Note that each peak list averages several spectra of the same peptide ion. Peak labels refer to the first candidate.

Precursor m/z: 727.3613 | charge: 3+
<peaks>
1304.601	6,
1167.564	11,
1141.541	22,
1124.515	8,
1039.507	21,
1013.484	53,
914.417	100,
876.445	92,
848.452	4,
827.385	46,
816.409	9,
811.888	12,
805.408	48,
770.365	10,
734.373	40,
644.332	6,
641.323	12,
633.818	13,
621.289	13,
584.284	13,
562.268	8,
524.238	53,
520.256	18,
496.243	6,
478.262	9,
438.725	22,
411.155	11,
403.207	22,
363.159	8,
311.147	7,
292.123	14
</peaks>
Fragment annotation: y(4) = 478.262 | y(5) = 641.323 | y(6) = 770.365 | y(7) = 827.385 | y(8) = 914.417 | y(9) = 1013.484 | y(10) = 1141.541 | y(11) = 1304.601 | b(4) = 411.155 | b(5) = 524.238 | b(6) = 621.289 | b(6)^2 = 311.147 | b(7) = 734.373 | b(8) = 805.408 | b(8)^2 = 403.207 | b(9) = 876.445 | b(9)^2 = 438.725 | b(10) = 1039.507 | b(10)^2 = 520.256 | b(11) = 1167.564 | b(11)^2 = 584.284 | b(12)^2 = 633.818 | y(10)-NH3 = 1124.515 | y(10)-H2O^2 = 562.268 | a(5) = 496.243 | a(9) = 848.452 | internal YQ = 292.123 | internal AYQ = 363.159 | internal PIAAYQ = 644.332
Candidate sequences:
#1 DHSALPIAAYQVSGEYSMIK	firm, 99%
Modifications: none; Calculated mass: 2179.0620 Da; Matched intensity: 97%; Residues the ladder does not order: D1-A4, S17-K20

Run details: organism=Zea mays. Method used for fragmentation: CID.